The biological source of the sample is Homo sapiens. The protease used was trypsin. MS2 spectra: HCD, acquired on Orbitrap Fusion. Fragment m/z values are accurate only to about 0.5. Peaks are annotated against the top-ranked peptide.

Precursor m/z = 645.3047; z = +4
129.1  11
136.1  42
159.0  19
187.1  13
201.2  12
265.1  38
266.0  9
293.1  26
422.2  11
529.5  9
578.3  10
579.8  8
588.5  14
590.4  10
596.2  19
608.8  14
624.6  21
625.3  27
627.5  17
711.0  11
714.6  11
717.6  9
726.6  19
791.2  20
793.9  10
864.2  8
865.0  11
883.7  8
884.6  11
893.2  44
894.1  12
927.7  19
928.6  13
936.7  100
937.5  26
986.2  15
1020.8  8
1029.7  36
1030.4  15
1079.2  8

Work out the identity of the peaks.
- y1-H2O, 129.1
- immonium Y, 136.1
- y2-NH3, 187.1
- a2, 265.1
- b2, 293.1
- b3, 422.2
- y10²⁺, 588.5
- y12²⁺, 726.6
- y13²⁺, 791.2
- y15-H2O²⁺, 883.7
- b15²⁺, 884.6
- y15²⁺, 893.2
- y16²⁺, 936.7
- y17²⁺, 986.2
- y18²⁺, 1029.7
- y19²⁺, 1079.2

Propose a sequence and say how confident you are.
  YEEVSVSGFEEFHRAVEQHNGK: 99%

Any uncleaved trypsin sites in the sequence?
1; cleavage was missed after R14.

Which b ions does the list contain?
b2, b3 and b15.

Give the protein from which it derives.
Thioredoxin domain-containing protein 17 (TXNDC17, Q9BRA2), residues 4 to 25.